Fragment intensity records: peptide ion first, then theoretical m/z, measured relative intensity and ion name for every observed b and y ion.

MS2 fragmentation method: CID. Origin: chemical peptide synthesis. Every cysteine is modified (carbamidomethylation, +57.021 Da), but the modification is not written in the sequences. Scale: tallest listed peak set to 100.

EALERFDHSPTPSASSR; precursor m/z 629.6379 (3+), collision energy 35
175.095 1 y3²⁺
175.119 1 y1
201.087 1 b2
210.614 1 y4²⁺
254.130 1 y5²⁺
262.151 1 y2
300.161 1 b5²⁺
302.656 12 y6²⁺
314.171 1 b3
349.183 2 y3
353.180 2 y7²⁺
401.706 14 y8²⁺
420.220 4 y4
431.209 1 b7²⁺
443.214 2 b4
445.222 10 y9²⁺
507.252 7 y5
513.752 8 y10²⁺
543.254 58 b9²⁺
571.265 1 y11²⁺
591.781 5 b10²⁺
599.315 3 b5
604.305 79 y6
642.304 15 b11²⁺
644.799 1 y12²⁺
690.831 1 b12²⁺
705.353 11 y7
722.850 7 y13²⁺
734.347 1 b13²⁺
746.383 2 b6
769.865 2 b14²⁺
787.371 6 y14²⁺
802.405 100 y8
813.381 1 b15²⁺
843.913 11 y15²⁺
856.897 2 b16²⁺
861.410 16 b7
879.432 1 y16²⁺
889.437 14 y9
998.469 12 b8
1026.496 1 y10
1085.501 20 b9
1141.523 1 y11
1182.554 1 b10
1283.601 1 b11
1288.592 1 y12

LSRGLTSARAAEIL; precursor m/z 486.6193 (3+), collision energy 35
179.116 1 b3²⁺
201.123 1 b2
207.627 1 b4²⁺
245.186 10 y2
264.169 1 b5²⁺
357.224 1 b3
358.208 1 b7²⁺
372.224 1 y7²⁺
374.229 7 y3
393.727 1 b8²⁺
414.246 1 b4
415.740 1 y8²⁺
445.266 1 y4
471.778 4 b9²⁺
507.296 1 b10²⁺
516.303 1 y5
527.330 1 b5
551.317 1 y11²⁺
628.378 1 b6
629.367 1 y12²⁺
663.878 100 b13²⁺
672.404 2 y6
672.883 2 y13²⁺
715.410 1 b7
743.441 1 y7
786.447 1 b8
830.473 1 y8
931.521 1 y9
942.548 1 b9
1013.585 1 b10

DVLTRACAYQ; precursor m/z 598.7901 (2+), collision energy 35
215.103 6 b2
293.171 4 b5²⁺
310.140 44 y2
328.187 5 b3
381.177 20 y3
384.677 1 y6²⁺
408.705 1 b7²⁺
429.234 5 b4
435.200 1 y7²⁺
444.224 2 b8²⁺
491.742 45 y8²⁺
525.755 23 b9²⁺
541.208 21 y4
541.277 21 y9²⁺
585.336 18 b5
612.245 10 y5
656.373 24 b6
768.346 10 y6
816.403 54 b7
869.393 27 y7
887.440 76 b8
982.477 16 y8
1050.504 100 b9